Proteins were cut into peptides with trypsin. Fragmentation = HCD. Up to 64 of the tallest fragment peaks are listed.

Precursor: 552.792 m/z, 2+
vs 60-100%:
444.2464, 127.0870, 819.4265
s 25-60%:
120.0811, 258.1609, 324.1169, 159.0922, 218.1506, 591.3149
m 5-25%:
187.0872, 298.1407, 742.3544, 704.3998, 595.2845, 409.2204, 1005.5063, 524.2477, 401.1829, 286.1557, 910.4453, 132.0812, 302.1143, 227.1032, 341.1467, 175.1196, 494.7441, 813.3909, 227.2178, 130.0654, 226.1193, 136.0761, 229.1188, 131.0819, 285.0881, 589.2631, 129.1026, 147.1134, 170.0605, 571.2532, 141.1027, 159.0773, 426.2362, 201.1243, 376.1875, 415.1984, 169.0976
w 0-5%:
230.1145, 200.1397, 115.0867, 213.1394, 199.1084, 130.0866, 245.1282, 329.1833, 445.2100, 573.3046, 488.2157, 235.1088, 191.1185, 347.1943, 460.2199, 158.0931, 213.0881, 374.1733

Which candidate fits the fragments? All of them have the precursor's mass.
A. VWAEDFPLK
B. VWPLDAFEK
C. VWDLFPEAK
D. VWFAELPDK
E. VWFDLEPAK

Select C (VWDLFPEAK). Matched ions (b and y): 4 for A, 4 for B, 10 for C, 4 for D and 6 for E.

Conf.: 0.99
Peak identities: 120.0811 (F immonium), 129.1026 (y1-H2O), 130.0866 (y1-NH3), 147.1134 (y1), 159.0922 (W immonium), 199.1084 (internal PE-CO), 200.1397 (y2-H2O), 201.1243 (y2-NH3), 218.1506 (y2), 227.1032 (internal PE), 229.1188 (internal DL), 245.1282 (internal FP), 258.1609 (a2), 286.1557 (b2), 298.1407 (internal PEA), 302.1143 (internal WD), 329.1833 (y3-H2O), 347.1943 (y3), 374.1733 (internal FPE), 376.1875 (internal DLF), 401.1829 (b3), 415.1984 (internal WDL), 426.2362 (y4-H2O), 444.2464 (y4), 445.2100 (internal FPEA), 494.7441 (y8-NH3^2), 573.3046 (y5-H2O), 591.3149 (y5), 704.3998 (y6), 819.4265 (y7), 1005.5063 (y8)
Probably co-isolated: GTPQDFTPAFADFSR (3+), giving 159.0773 (b2), 175.1196 (y1), 409.2204 (y3), 524.2477 (y4), 595.2845 (y5), 742.3544 (y6), 813.3909 (y7), 910.4453 (y8)